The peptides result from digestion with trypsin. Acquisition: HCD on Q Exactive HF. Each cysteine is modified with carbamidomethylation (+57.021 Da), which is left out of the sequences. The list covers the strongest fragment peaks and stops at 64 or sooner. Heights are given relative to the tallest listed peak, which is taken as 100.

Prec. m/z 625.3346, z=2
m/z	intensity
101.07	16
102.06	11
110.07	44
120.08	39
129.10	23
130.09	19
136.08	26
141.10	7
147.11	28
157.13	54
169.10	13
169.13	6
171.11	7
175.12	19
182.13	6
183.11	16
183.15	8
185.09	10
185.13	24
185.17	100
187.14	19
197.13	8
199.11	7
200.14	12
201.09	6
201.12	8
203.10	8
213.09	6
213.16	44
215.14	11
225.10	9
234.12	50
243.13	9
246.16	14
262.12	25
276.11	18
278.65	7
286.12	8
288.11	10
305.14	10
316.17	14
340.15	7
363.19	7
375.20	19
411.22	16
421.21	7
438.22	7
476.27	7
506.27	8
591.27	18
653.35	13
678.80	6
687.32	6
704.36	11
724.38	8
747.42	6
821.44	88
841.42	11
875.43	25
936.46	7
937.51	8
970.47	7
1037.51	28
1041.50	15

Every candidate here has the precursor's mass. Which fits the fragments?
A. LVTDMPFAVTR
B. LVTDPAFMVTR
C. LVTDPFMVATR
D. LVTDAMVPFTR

Answer: B, LVTDPAFMVTR.

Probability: 99%
Interpreted peaks:
175.12 y_1
506.27 y_4
653.35 y_5
724.38 y_6
821.44 y_7
411.22 y_7 2+
936.46 y_8
1037.51 y_9
213.16 b_2
875.43 b_8
185.17 a_2
316.17 int PAF
120.08 imm(F)